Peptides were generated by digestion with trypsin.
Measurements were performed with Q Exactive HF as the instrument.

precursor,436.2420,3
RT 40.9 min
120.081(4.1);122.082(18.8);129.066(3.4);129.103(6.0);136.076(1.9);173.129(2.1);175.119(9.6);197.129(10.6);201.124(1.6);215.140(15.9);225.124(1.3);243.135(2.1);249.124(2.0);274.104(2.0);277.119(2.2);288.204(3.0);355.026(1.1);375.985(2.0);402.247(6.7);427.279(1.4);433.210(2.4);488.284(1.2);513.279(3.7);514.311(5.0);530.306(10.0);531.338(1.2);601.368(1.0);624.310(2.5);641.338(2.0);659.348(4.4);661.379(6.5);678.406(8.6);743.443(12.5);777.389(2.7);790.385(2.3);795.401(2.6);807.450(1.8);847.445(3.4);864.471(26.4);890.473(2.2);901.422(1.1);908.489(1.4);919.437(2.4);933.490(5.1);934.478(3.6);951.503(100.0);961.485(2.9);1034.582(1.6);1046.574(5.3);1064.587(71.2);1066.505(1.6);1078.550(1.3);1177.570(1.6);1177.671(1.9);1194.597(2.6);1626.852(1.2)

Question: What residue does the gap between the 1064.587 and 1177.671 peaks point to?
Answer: It works out to 113.084, which fits leucine or isoleucine (L/I) (residue mass 113.084).

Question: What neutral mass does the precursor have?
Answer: In daltons, 1305.704, from (m/z − 1.00728) × 3.

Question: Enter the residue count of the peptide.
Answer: Residue count: 10.

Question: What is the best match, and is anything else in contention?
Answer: ELKEYRNNLK
P(correct): 98%
Next best: none

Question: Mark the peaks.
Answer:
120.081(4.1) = unassigned;122.082(18.8) = unassigned;129.066(3.4) = unassigned;129.103(6.0) = y1-18;136.076(1.9) = imm(Y);173.129(2.1) = unassigned;175.119(9.6) = unassigned;197.129(10.6) = unassigned;201.124(1.6) = unassigned;215.140(15.9) = a2;225.124(1.3) = b2-18;243.135(2.1) = b2;249.124(2.0) = unassigned;274.104(2.0) = unassigned;277.119(2.2) = unassigned;288.204(3.0) = unassigned;355.026(1.1) = unassigned;375.985(2.0) = unassigned;402.247(6.7) = unassigned;427.279(1.4) = unassigned;433.210(2.4) = unassigned;488.284(1.2) = y4;513.279(3.7) = unassigned;514.311(5.0) = unassigned;530.306(10.0) = unassigned;531.338(1.2) = unassigned;601.368(1.0) = unassigned;624.310(2.5) = unassigned;641.338(2.0) = unassigned;659.348(4.4) = unassigned;661.379(6.5) = unassigned;678.406(8.6) = unassigned;743.443(12.5) = unassigned;777.389(2.7) = unassigned;790.385(2.3) = unassigned;795.401(2.6) = unassigned;807.450(1.8) = y6;847.445(3.4) = unassigned;864.471(26.4) = unassigned;890.473(2.2) = unassigned;901.422(1.1) = unassigned;908.489(1.4) = unassigned;919.437(2.4) = unassigned;933.490(5.1) = b7;934.478(3.6) = unassigned;951.503(100.0) = unassigned;961.485(2.9) = unassigned;1034.582(1.6) = unassigned;1046.574(5.3) = y8-18;1064.587(71.2) = y8;1066.505(1.6) = unassigned;1078.550(1.3) = unassigned;1177.570(1.6) = unassigned;1177.671(1.9) = y9;1194.597(2.6) = unassigned;1626.852(1.2) = unassigned
Looks chimeric with: IKFEMEQNLR [z=3] - 175.12 y1, 288.20 y2, 402.25 y3, 530.31 y4, 659.35 y5, 790.39 y6, 919.44 y7, 1066.51 y8, 1194.60 y9